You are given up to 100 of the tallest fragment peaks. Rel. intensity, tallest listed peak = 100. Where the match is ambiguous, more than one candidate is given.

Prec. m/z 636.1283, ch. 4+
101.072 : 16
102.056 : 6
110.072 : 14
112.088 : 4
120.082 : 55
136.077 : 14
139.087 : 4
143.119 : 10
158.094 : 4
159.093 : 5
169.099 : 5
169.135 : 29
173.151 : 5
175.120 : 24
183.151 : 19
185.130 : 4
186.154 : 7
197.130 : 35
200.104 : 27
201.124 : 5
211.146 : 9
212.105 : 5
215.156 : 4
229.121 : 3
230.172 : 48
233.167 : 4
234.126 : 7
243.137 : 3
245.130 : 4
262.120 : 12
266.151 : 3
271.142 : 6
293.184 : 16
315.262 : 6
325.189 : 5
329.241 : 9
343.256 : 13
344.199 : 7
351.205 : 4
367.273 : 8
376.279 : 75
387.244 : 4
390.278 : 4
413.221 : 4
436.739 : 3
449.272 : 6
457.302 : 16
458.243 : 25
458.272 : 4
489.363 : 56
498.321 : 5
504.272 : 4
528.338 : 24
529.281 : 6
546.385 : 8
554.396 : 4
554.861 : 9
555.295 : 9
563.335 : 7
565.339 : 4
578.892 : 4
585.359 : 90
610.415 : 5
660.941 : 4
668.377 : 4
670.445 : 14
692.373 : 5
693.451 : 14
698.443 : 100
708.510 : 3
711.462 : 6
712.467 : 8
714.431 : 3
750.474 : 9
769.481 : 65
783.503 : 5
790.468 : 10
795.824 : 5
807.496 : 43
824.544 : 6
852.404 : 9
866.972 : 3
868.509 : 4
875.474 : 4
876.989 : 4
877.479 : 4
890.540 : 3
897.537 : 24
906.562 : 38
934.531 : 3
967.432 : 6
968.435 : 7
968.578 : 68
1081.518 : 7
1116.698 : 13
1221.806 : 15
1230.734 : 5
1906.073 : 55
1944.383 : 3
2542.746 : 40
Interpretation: [+229.1629]-VQAGLAQAPVFNPIVGNFLK[+229.1629] [firm, 99%]
Mods: a TMT 6/10/11-plex tag on the N-terminus and a TMT 6/10/11-plex tag on K20
Formula: C114[13C]8H195N27[15N]2O29
Calculated mass: 2540.4885 Da
Backbone bonds with an ion: 16 of 19
Protein: N-acetyl-gamma-glutamyl-phosphate reductase (argC1, Q0KF49)
Measured neutral mass: 2540.484 Da
Order not fixed by the main ion series: P9-F11, P13-I14
Fragment ions: 376.279 y1, 489.363 y2, 750.474 y4, 807.496 y5, 906.562 y6, 1116.698 y8, 1230.734 y9, 329.241 b1, 457.302 b2, 528.338 b3, 585.359 b4, 698.443 b5, 769.481 b6, 897.537 b7, 968.578 b8, 1906.073 b17, 790.468 y5-NH3, 670.445 a5, 169.099 internal AP, 169.135 internal PV-CO, 183.151 internal PI-CO, 185.130 internal LA, 197.130 internal PV, 200.104 internal QA, 211.146 internal PI, 212.105 internal NP, 234.126 internal FN-CO, 262.120 internal FN, 271.142 internal AQA, 325.189 internal NPI, 344.199 internal PVF, 458.243 internal PVFN, 555.295 internal PVFNP, 668.377 internal PVFNPI, 101.072 Q immonium, 120.082 F immonium, 230.172 intact tag

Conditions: Biological source: Cupriavidus necator H16. Cleavage enzyme: trypsin. Source instrument: Q Exactive. Multiply charged fragments may be listed at their singly charged m/z, since the data were charge-deconvoluted.